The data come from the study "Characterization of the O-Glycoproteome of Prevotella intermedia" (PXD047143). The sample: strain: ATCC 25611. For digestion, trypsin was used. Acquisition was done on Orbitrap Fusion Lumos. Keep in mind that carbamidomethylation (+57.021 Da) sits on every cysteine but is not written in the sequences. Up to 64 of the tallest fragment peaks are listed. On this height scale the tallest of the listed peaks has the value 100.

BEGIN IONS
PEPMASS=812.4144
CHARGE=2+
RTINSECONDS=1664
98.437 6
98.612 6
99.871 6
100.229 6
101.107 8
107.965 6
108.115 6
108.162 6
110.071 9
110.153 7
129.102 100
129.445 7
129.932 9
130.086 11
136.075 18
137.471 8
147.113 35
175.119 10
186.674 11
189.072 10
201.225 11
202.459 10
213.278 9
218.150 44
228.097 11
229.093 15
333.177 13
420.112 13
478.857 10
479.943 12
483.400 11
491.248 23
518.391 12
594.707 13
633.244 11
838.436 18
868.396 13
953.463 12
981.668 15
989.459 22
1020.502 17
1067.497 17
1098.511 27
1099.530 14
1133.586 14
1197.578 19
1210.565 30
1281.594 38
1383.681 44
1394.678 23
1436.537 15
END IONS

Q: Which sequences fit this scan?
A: KTLAE[Methyl]NDYALSADAK
Confidence: 90%

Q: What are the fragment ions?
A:
- y1-H2O, 129.10
- y2, 218.15
- y12, 1281.59
- y1, 147.11
- y11, 1210.57
- y13, 1394.68
- y5, 491.25
- immonium Y, 136.08
- y8, 838.44
- b9, 1020.50
- y10, 1067.50
- b10, 1133.59
- y3, 333.18
- y9, 953.46
- y1-NH3, 130.09
- a1, 101.11

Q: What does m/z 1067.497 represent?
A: m/z 1067.497 is due to y10, that is, the last 10 residues (NDYALSADAK), charge 1+.

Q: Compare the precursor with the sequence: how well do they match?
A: Calculated m/z 812.4149 implies an error of -0.6 ppm.

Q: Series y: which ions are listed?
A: y1, y2, y3, y5, y8, y9, y10, y11, y12 and y13.

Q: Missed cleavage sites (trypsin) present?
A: After K1; 1 in total.